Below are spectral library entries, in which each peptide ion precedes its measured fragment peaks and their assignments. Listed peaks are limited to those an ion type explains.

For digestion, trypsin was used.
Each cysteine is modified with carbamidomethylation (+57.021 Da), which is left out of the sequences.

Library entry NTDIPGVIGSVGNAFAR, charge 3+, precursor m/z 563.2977
  120.08|14 [imm(F)]
  127.09|6 [internal PG-28]
  155.08|21 [internal PG]
  158.09|3 [y1-17]
  171.11|3 [internal IG]
  175.12|17 [y1]
  188.10|14 [a2]
  199.07|7 [b2-17]
  216.10|39 [b2]
  240.13|9 [internal IGS-18]
  243.11|3 [internal GNA]
  246.16|4 [y2]
  254.15|25 [internal PGV]
  258.14|4 [internal IGS]
  313.12|7 [b3-18]
  331.12|28 [b3]
  367.23|3 [internal IPGV]
  393.23|13 [y3]
  416.22|3 [a4]
  424.26|3 [internal PGVIG]
  444.21|14 [b4]
  464.26|8 [y4]
  578.30|16 [y5]
  598.29|3 [b6]
  618.30|7 [y6-17]
  635.33|100 [y6]
  669.36|4 [a7]
  679.34|11 [b7-18]
  680.33|10 [b7-17]
  697.35|17 [b7]
  734.39|15 [y7]
  821.43|16 [y8]
  860.44|7 [y9-18]
  878.45|62 [y9]
  973.52|3 [y10-18]
  991.53|9 [y10]
Assignment confidence: near certain

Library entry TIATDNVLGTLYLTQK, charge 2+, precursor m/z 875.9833
  129.10|9 [y1-18]
  130.09|4 [y1-17]
  136.08|3 [imm(Y)]
  147.11|10 [y1]
  173.09|8 [internal AT]
  187.14|100 [a2]
  215.14|51 [b2]
  230.08|4 [internal DN]
  230.11|4 [internal TQ]
  258.14|4 [y2-17]
  275.17|9 [y2]
  286.18|13 [b3]
  329.15|4 [internal DNV]
  331.12|7 [internal TDN]
  376.22|26 [y3]
  402.16|6 [internal ATDN]
  471.29|4 [y4-18]
  489.30|19 [y4]
  652.36|20 [y5]
  697.35|7 [b7-18]
  715.36|4 [b7]
  765.45|11 [y6]
  866.49|10 [y7]
  923.52|50 [y8]
  1036.60|54 [y9]
  1135.66|8 [y10]
  1249.72|4 [y11]
  1364.74|8 [y12]
  1465.80|9 [y13]
  1536.83|10 [y14]
Assignment confidence: near certain

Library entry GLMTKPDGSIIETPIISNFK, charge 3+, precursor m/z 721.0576
  171.11|12 [b2]
  183.15|26 [internal PI-28]
  185.09|3 [internal PD-28]
  199.11|3 [internal TP]
  211.14|16 [internal PI]
  213.09|11 [internal PD]
  215.14|4 [internal IE-28]
  230.15|17 [internal TK]
  233.10|3 [internal MT]
  243.13|22 [internal IE]
  270.11|4 [internal PDG]
  294.18|15 [y2]
  302.15|3 [b3]
  312.19|3 [internal TPI]
  324.23|10 [internal PII]
  357.14|4 [internal PDGS]
  391.20|3 [y3-17]
  403.20|10 [b4]
  408.22|15 [y3]
  442.23|4 [internal TKPD]
  470.22|9 [internal PDGSI]
  495.26|40 [y4]
  513.29|3 [b5-18]
  583.31|3 [internal PDGSII]
  608.34|44 [y5]
  672.37|4 [y12-18^2+]
  801.45|4 [y7-17]
  818.48|100 [y7]
  869.42|17 [b9-18]
  887.43|26 [b9]
  919.53|29 [y8]
  982.50|12 [b10-18]
  1000.51|53 [b10]
  1030.56|13 [y9-18]
  1048.57|23 [y9]
  1113.60|8 [b11]
  1143.63|3 [y10-18]
  1161.65|12 [y10]
Assignment confidence: near certain

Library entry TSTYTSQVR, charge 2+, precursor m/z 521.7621
  74.06|57 [a1]
  84.04|12 [imm(Q-17)]
  101.07|4 [imm(Q)]
  136.08|33 [imm(Y)]
  158.09|4 [y1-17]
  161.09|53 [a2]
  171.08|21 [b2-18]
  175.12|27 [y1]
  189.09|39 [b2]
  237.12|44 [internal TY-28]
  247.11|7 [internal TY-18]
  265.12|12 [internal TY]
  272.12|31 [b3-18]
  274.19|3 [y2]
  368.19|8 [y6-18^2+]
  402.25|8 [y3]
  418.72|30 [y7-18^2+]
  489.28|41 [y4]
  572.32|4 [y5-18]
  590.33|100 [y5]
  735.38|3 [y6-18]
  753.39|61 [y6]
  836.42|4 [y7-18]
  854.44|46 [y7]
  941.47|6 [y8]
Assignment confidence: near certain